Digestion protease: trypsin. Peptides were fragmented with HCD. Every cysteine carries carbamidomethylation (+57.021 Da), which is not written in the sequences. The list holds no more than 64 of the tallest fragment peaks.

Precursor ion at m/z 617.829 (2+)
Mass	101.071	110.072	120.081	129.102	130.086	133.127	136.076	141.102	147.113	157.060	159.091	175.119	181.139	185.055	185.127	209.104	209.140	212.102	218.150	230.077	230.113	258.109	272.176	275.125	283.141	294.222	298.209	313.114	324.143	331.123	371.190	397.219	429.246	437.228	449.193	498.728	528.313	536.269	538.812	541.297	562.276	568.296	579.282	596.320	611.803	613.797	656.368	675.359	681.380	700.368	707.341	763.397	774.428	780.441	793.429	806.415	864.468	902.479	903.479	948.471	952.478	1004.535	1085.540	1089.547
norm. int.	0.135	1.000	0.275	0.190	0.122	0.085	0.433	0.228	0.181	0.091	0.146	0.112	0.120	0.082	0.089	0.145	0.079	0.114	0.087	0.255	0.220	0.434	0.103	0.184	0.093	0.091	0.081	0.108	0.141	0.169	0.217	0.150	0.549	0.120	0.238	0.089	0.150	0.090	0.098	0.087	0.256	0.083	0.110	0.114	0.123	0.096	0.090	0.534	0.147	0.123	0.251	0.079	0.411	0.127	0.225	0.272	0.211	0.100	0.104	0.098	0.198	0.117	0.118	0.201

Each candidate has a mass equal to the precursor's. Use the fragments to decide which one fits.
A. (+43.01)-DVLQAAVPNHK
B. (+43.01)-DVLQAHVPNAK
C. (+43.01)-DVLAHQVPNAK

Best fit: C
Matches (b and y ions) = 5 for A, 11 for B and 15 for C.

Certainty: secure
Assigned peaks:
101.07  imm(Q)
110.07  imm(H)
129.10  y(1)-H2O+
130.09  y(1)-NH3+
147.11  y(1)+
218.15  y(2)+
230.11  a(2)+
258.11  b(2)+
283.14  internal PNA
371.19  b(3)+
397.22  y(7)++
429.25  y(4)+
528.31  y(5)+
536.27  b(10)-NH3++
538.81  y(10)++
579.28  b(5)+
656.37  y(6)+
707.34  b(6)+
793.43  y(7)+
806.42  b(7)+
864.47  y(8)+
903.48  b(8)+